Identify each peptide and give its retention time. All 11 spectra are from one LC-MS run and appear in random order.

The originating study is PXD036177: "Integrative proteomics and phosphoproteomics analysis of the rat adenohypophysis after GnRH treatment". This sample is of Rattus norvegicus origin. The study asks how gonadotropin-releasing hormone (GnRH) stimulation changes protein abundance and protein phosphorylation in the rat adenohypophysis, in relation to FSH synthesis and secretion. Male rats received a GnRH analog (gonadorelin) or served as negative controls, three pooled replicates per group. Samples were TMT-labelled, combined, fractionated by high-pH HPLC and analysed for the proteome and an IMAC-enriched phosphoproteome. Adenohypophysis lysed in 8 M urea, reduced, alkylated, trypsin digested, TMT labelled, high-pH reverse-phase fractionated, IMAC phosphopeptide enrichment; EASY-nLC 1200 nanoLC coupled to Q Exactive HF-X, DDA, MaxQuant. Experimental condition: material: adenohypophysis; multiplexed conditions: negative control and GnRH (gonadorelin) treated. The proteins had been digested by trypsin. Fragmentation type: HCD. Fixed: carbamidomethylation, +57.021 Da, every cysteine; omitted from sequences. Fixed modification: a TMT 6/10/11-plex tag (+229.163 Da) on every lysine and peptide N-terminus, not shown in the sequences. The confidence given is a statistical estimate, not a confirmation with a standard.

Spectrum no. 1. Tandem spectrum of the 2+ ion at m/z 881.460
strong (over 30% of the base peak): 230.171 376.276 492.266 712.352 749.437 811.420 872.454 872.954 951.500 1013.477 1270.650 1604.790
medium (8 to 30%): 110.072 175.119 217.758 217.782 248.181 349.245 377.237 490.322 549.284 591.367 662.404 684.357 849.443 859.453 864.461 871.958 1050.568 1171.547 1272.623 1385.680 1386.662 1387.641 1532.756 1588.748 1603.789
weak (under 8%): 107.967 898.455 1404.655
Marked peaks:
ion	m/z
y1	376.276
y2	490.322
y3	591.367
y4	662.404
y5	749.437
y6	864.461
y7	951.500
y8	1050.568
y10	1270.650
y11	1385.680
b1	377.237
b2	492.266
b3	549.284
b4	712.352
b5	811.420
b6	898.455
b7	1013.477
b9	1171.547
a1	349.245
a4	684.357
parent-H2O²⁺	872.454
parent-NH3²⁺	872.954
intact tag	230.171
Proposed sequence: FDGYVSDSATNK
Match confidence: 99%
Not ruled out: none found
Eluted at 33.5 min

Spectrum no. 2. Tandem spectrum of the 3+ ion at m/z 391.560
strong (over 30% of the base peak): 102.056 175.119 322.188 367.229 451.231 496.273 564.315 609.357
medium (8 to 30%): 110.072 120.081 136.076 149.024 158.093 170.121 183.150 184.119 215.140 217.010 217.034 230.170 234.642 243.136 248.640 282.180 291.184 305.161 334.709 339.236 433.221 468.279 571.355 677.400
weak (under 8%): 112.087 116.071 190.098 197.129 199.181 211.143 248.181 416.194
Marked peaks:
ion	m/z
y1	175.119
y2	322.188
y3	451.231
y4	564.315
y5	677.400
b1	367.229
b1²⁺	184.119
b2	496.273
b2²⁺	248.640
b3	609.357
y1-NH3	158.093
y2-NH3	305.161
y3-H2O	433.221
a1	339.236
a2	468.279
int. EL-CO	215.140
int. EL	243.136
imm E	102.056
imm H	110.072
imm R-NH3	112.087
imm F	120.081
intact tag	230.170
Proposed sequence: HELIEFR
Match confidence: 99%
Not ruled out: none found
Eluted at 29.5 min

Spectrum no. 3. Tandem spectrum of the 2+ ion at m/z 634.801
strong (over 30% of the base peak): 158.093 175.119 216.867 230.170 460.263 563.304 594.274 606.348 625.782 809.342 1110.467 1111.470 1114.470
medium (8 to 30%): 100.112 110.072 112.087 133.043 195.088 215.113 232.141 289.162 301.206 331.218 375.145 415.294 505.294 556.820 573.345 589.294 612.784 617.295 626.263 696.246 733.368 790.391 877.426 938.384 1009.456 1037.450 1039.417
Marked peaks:
ion	m/z
y1	175.119
y2	232.141
y6	696.246
y7	809.342
y8	938.384
b1	331.218
b2	460.263
b3	573.345
b4	733.368
b5	790.391
b6	877.426
b7	1037.450
y1-NH3	158.093
y2-NH3	215.113
y3-NH3	375.145
imm R-NH3	112.087
imm C(cam)	133.043
intact tag	230.170
Proposed sequence: TELCGSCGR
Match confidence: 99%
Not ruled out: none found
Eluted at 14.2 min

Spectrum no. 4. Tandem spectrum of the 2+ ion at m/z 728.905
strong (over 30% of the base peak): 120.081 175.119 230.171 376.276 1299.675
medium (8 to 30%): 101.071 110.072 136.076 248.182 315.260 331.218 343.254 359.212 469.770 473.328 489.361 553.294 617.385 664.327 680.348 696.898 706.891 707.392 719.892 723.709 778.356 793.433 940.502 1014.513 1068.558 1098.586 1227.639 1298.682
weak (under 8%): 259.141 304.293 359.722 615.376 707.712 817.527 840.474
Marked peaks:
ion	m/z
y1	175.119
y9	1098.586
b1	359.212
b4	680.348
b5	793.433
b6	940.502
b7	1068.558
y2-NH3	259.141
a1	331.218
parent-H2O²⁺	719.892
imm Q	101.071
imm F	120.081
imm Y	136.076
intact tag	230.171
Proposed sequence: EGTYLFQLTR
Match confidence: 99%
Not ruled out: none found
Eluted at 45.5 min

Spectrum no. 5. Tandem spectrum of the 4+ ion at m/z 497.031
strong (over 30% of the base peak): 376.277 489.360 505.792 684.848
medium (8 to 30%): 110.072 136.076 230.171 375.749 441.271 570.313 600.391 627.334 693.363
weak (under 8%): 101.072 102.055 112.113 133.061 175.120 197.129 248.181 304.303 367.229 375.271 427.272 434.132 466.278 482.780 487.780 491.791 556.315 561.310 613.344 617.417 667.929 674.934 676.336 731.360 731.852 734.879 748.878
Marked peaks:
ion	m/z
y1	376.277
y2	489.360
y3	617.417
b2²⁺	375.749
b3²⁺	441.271
b4²⁺	505.792
b5²⁺	570.313
b6²⁺	627.334
b7²⁺	684.848
b8²⁺	748.878
y3-NH3	600.391
b5-H2O²⁺	561.310
b7-NH3²⁺	676.336
imm Q	101.072
imm E	102.055
imm Y	136.076
intact tag	230.171
Proposed sequence: KYMEENDQLK
Match confidence: 99%
Not ruled out: none found
Eluted at 28.0 min

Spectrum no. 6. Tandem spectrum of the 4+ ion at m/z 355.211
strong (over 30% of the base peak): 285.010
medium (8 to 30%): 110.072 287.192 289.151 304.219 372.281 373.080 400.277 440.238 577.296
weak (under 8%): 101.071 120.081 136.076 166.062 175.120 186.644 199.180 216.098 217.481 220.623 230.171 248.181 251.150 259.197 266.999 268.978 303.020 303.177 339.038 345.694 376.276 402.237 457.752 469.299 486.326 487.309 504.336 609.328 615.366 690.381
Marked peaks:
ion	m/z
y1	175.120
y2	303.177
y3	440.238
y3²⁺	220.623
y4	577.296
y4²⁺	289.151
y5	690.381
y5²⁺	345.694
y6²⁺	402.237
b1	287.192
b2	400.277
b3	487.309
b4	615.366
y7-NH3²⁺	457.752
b3-H2O	469.299
a1	259.197
a2	372.281
imm Q	101.071
imm H	110.072
intact tag	230.171
Proposed sequence: GISQLIHHQR
Match confidence: 99%
Not ruled out: none found
Eluted at 22.0 min

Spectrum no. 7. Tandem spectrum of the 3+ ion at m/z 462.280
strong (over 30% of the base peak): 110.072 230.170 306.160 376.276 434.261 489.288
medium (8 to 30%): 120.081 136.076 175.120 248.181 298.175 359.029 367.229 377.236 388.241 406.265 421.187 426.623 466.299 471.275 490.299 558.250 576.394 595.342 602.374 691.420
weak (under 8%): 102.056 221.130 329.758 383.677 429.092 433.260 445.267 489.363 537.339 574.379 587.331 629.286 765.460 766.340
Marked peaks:
ion	m/z
y1	376.276
y2	489.363
y3	576.394
y4	691.420
b1	367.229
b2	466.299
b3	595.342
b3²⁺	298.175
imm E	102.056
imm H	110.072
intact tag	230.170
Proposed sequence: HVEVDSLK
Match confidence: 99%
Not ruled out: none found
Eluted at 26.5 min

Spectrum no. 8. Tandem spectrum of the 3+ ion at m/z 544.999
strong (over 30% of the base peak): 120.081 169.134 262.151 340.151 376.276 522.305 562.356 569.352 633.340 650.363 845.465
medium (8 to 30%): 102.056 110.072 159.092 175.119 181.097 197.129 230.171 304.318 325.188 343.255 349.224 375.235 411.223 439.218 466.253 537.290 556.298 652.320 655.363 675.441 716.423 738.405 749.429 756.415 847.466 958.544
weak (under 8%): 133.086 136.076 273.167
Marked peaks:
ion	m/z
y1	376.276
y2	562.356
y3	675.441
b1	343.255
b3	569.352
b4	716.423
b5	845.465
b6	958.544
y2-NH3²⁺	273.167
imm E	102.056
imm F	120.081
imm W	159.092
intact tag	230.171
Proposed sequence: IPEFELLWK
Match confidence: 99%
Not ruled out: none found
Probably co-isolated: YYVTIIDAPGHR (3+), giving y1 175.119, y4 466.253, y5 537.290, b2 556.298, y6 652.320, b3 655.363, b4 756.415
Eluted at 54.6 min

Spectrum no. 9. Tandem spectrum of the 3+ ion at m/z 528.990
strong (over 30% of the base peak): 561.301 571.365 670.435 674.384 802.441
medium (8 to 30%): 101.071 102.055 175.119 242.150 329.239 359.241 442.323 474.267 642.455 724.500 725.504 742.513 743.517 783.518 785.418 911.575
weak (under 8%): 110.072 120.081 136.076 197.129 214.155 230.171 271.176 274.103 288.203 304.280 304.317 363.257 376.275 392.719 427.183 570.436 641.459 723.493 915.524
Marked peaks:
ion	m/z
y1	175.119
y2	288.203
y3	359.241
y4	474.267
y5	561.301
y6	674.384
y7	802.441
y8	915.524
b1	329.239
b2	442.323
b3	571.365
b4	670.435
b5	783.518
b6	911.575
y2-NH3	271.176
y7-NH3	785.418
y7-H2O²⁺	392.719
int. LQ-CO	214.155
int. LQ	242.150
int. SDA	274.103
imm Q	101.071
imm E	102.055
intact tag	230.171
Proposed sequence: VLEVLQLSDALR
Match confidence: 99%
Not ruled out: none found
Eluted at 52.9 min

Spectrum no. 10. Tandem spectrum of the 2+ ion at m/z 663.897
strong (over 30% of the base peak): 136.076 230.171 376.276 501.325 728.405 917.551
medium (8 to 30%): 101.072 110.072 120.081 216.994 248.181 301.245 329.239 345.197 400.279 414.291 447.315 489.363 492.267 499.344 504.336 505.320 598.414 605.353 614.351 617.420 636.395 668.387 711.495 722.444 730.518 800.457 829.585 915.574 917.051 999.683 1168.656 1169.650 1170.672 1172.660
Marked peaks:
ion	m/z
y1	376.276
y2	447.315
y4	722.444
b1	345.197
b2	492.267
b3	605.353
imm Q	101.072
imm F	120.081
intact tag	230.171
Proposed sequence: DFLFQAK
Match confidence: 99%
Not ruled out: none found
Probably co-isolated: VAVVLIQK (2+), giving b2 400.279, b3 499.344, y2 504.336, b4 598.414, y3 617.420, b5 711.495, y7 999.683
Eluted at 45.6 min

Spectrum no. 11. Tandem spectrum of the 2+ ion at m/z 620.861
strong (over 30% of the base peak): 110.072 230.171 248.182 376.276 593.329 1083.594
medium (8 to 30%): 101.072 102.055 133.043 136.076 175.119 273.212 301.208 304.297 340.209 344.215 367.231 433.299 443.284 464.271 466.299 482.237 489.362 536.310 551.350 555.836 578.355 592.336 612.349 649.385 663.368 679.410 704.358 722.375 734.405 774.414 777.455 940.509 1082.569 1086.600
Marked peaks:
ion	m/z
y1	376.276
y3	578.355
y4	649.385
y5	777.455
y6	940.509
b1	301.208
b2	464.271
b3	592.336
b4	663.368
b5	734.405
a1	273.212
parent-NH3²⁺	612.349
imm Q	101.072
imm Y	136.076
intact tag	230.171
Proposed sequence: AYQAAMK
Match confidence: 99%
Not ruled out: none found
Eluted at 24.5 min